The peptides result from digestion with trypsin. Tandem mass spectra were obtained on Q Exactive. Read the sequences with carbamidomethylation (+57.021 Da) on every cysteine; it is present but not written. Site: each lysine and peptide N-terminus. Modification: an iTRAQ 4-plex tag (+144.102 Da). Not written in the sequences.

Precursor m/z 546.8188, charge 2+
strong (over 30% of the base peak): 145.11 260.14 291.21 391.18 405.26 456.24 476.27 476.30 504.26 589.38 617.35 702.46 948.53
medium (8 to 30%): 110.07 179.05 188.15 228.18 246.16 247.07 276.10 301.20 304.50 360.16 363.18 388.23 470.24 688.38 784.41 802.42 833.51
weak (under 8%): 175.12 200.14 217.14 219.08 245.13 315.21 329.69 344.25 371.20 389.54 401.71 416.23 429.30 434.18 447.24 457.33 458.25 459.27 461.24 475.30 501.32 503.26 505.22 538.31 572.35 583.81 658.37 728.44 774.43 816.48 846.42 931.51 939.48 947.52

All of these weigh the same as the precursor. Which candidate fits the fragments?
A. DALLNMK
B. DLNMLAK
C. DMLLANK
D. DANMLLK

Choice C (DMLLANK).

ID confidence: secure
Matched peaks:
m/z 145.11: tag ion
m/z 217.14: internal ML-CO
m/z 245.13: internal ML
m/z 260.14: b1
m/z 291.21: y1
m/z 363.18: a2
m/z 388.23: y2-NH3
m/z 391.18: b2
m/z 405.26: y2
m/z 459.27: y3-NH3
m/z 476.27: a3
m/z 476.30: y3
m/z 504.26: b3
m/z 538.31: prec-NH3++
m/z 572.35: y4-NH3
m/z 589.38: y4
m/z 617.35: b4
m/z 688.38: b5
m/z 702.46: y5
m/z 774.43: a6
m/z 784.41: b6-H2O
m/z 802.42: b6
m/z 816.48: y6-NH3
m/z 833.51: y6